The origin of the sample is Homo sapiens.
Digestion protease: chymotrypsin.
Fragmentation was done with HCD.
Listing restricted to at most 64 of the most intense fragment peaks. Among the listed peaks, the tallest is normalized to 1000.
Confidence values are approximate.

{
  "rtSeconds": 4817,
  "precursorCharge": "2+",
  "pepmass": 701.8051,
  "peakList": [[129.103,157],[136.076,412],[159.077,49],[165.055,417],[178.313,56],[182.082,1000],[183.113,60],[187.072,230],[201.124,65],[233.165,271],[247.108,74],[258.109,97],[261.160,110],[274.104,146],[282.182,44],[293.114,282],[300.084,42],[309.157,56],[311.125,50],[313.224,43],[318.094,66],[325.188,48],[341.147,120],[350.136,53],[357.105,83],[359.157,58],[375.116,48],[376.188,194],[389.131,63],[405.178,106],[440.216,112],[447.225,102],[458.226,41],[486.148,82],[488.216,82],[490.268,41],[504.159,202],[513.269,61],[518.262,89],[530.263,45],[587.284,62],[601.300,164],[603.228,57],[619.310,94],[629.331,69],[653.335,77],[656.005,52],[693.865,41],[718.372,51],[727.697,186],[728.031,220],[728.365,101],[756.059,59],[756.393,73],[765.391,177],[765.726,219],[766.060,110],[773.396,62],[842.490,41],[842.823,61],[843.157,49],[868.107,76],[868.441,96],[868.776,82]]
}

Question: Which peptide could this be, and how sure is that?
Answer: FIDAATVDDSGEY - confident, 99%

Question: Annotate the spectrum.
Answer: 136.08 is imm(Y), 182.08 is y1, 233.17 is a2, 258.11 is internal DAA, 261.16 is b2, 274.10 is internal SGE, 293.11 is y2-H2O, 300.08 is internal DDS-H2O, 311.13 is y2, 318.09 is internal DDS, 350.14 is y3-H2O, 359.16 is internal DAAT, 375.12 is internal DDSG, 376.19 is b3, 389.13 is internal DSGE, 447.23 is b4, 490.27 is a5, 518.26 is b5, 601.30 is b6-H2O, 619.31 is b6, 718.37 is b7

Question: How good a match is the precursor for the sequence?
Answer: The deviation from the calculated m/z of 701.8041 is +1.5 ppm.

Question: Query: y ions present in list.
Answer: y1 and y2.

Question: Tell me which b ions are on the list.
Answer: b2, b3, b4, b5, b6 and b7.

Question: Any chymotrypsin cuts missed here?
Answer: 1, on the C-terminal side of F1.